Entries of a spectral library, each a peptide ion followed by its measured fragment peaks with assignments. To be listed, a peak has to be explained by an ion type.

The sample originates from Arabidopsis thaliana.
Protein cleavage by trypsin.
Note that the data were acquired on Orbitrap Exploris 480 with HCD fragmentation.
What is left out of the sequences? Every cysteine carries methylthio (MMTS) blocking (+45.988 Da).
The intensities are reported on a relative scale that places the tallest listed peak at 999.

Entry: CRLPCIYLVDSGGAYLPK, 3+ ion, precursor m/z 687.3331
129.103  127 (y1-H2O)
130.087  54 (y1-NH3)
136.076  999 (imm. Y)
147.113  161 (y1)
215.103  56 (internal-VD)
226.156  98 (y2-H2O)
244.166  592 (y2)
249.161  118 (internal-IY-CO)
277.156  48 (internal-IY)
349.153  45 (internal-GGAY)
357.251  146 (y3)
389.667  53 (b6 2+)
471.198  102 (b7 2+)
520.315  50 (y4)
648.375  94 (y6)
665.241  218 (b5)
705.394  261 (y7)
750.331  188 (a6)
778.326  646 (b6)
792.426  263 (y8)
889.449  48 (y9-H2O)
907.455  498 (y9)
913.391  220 (a7)
941.390  929 (b7)
1006.525  223 (y10)
1026.481  227 (a8)
1054.474  454 (b8)
1119.606  52 (y11)
1153.547  52 (b9)
1540.680  57 (b14)
ID confidence: secure, 99%

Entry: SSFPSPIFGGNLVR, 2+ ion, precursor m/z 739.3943
120.081  999 (imm. F)
147.077  16 (a2)
157.061  30 (b2-H2O)
157.098  166 (internal-PS-CO)
167.082  58 (internal-PS-H2O)
175.072  58 (b2)
175.119  90 (y1)
183.150  272 (internal-PI-CO)
185.093  230 (internal-PS)
211.145  183 (internal-PI)
217.134  38 (internal-FP-CO)
245.130  48 (internal-FP)
264.135  46 (internal-PSP-H2O)
274.188  24 (y2)
280.166  31 (internal-SPI-H2O)
282.145  24 (internal-PSP)
298.177  30 (internal-SPI)
304.130  205 (b3-H2O)
314.151  25 (internal-SFP-H2O)
322.140  33 (b3)
332.161  66 (internal-SFP)
358.214  28 (internal-PIF)
381.716  18 (y7 2+)
395.229  61 (internal-PSPI)
401.183  15 (b4-H2O)
419.194  19 (b4)
486.786  494 (y9 2+)
521.297  35 (y10-H2O 2+)
530.303  82 (y10 2+)
542.300  29 (internal-PSPIF)
558.337  48 (y5)
569.822  27 (y11-H2O 2+)
578.829  130 (y11 2+)
615.359  348 (y6)
652.364  74 (y12 2+)
745.404  15 (y7-NH3)
762.427  818 (y7)
875.512  190 (y8)
955.538  27 (y9-NH3)
972.565  925 (y9)
1041.585  20 (y10-H2O)
1059.597  422 (y10)
1138.638  38 (y11-H2O)
1156.650  841 (y11)
1303.715  16 (y12)
ID confidence: secure, 99%

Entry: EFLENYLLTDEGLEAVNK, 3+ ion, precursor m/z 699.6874
120.081  999 (imm. F)
129.103  84 (y1-H2O)
130.087  41 (y1-NH3)
136.076  91 (imm. Y)
147.113  89 (y1)
244.130  32 (y2-NH3)
249.124  65 (a2)
261.158  140 (y2)
277.119  32 (b2)
302.099  46 (internal-DEG)
357.179  35 (internal-LEN)
360.225  49 (y3)
372.193  36 (b3-H2O)
391.200  25 (internal-NYL)
407.159  25 (internal-ENY)
431.263  69 (y4)
560.305  75 (y5)
730.413  106 (y7)
778.342  83 (b6-H2O)
796.354  55 (b6)
859.454  57 (y8)
909.439  28 (b7)
974.479  62 (y9)
1075.529  77 (y10)
1188.617  32 (y11)
ID confidence: secure, 99%

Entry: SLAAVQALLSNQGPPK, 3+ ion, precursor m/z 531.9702
127.087  34 (internal-GP-CO)
129.103  62 (y1-H2O)
143.082  41 (internal-AA)
147.113  51 (y1)
155.082  45 (internal-GP)
157.134  32 (internal-LA-CO)
171.113  37 (y3 2+)
173.129  999 (a2)
185.129  31 (internal-LA)
200.104  48 (internal-QA)
201.124  353 (b2)
228.135  97 (internal-VQ)
242.151  68 (internal-AAV)
244.166  129 (y2)
254.151  30 (b3-H2O)
272.161  166 (b3)
299.172  121 (internal-AVQ)
313.188  52 (internal-QAL)
323.209  40 (y3-H2O)
325.188  72 (b4-H2O)
341.219  434 (y3)
343.199  176 (b4)
370.209  84 (internal-AAVQ)
398.241  269 (y4)
414.272  32 (a5)
424.257  80 (b5-H2O)
442.268  102 (b5)
509.273  52 (y5-NH3)
526.299  71 (y5)
552.316  47 (b6-H2O)
567.819  39 (y11-H2O 2+)
570.326  99 (b6)
623.359  89 (b7-H2O)
640.343  167 (y6)
641.363  220 (b7)
710.347  79 (y7-NH3)
727.375  829 (y7)
754.448  33 (b8)
822.450  35 (y8-H2O)
823.436  70 (y8-NH3)
840.460  602 (y8)
953.544  181 (y9)
1006.569  25 (y10-H2O)
1007.555  31 (y10-NH3)
1024.581  173 (y10)
1135.613  38 (y11-NH3)
1152.641  45 (y11)
ID confidence: secure, 99%

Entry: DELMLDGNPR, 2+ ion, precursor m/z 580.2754
175.120  104 (y1)
212.103  59 (internal-NP)
217.082  397 (a2)
217.138  153 (internal-LM-CO)
245.077  999 (b2)
245.132  67 (internal-LM)
255.146  150 (y2-NH3)
272.173  131 (y2)
330.167  48 (a3)
340.152  25 (b3-H2O)
358.162  402 (b3)
443.237  470 (y4)
489.204  36 (b4)
558.264  441 (y5)
671.349  841 (y6)
802.389  756 (y7)
915.473  236 (y8)
ID confidence: secure, 99%

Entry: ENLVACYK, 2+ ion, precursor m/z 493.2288
129.103  297 (y1-H2O)
130.087  191 (y1-NH3)
136.076  999 (imm. Y)
147.113  336 (y1)
171.113  36 (internal-VA)
185.166  74 (internal-LV-CO)
213.161  37 (internal-LV)
216.099  34 (a2)
221.042  33 (internal-AC)
226.083  164 (b2-H2O)
244.094  153 (b2)
292.167  36 (y2-H2O)
310.177  255 (y2)
320.111  43 (internal-VAC)
339.167  123 (b3-H2O)
357.179  33 (b3)
459.174  187 (y3)
530.212  541 (y4)
629.281  244 (y5)
742.365  87 (y6)
ID confidence: secure, 99%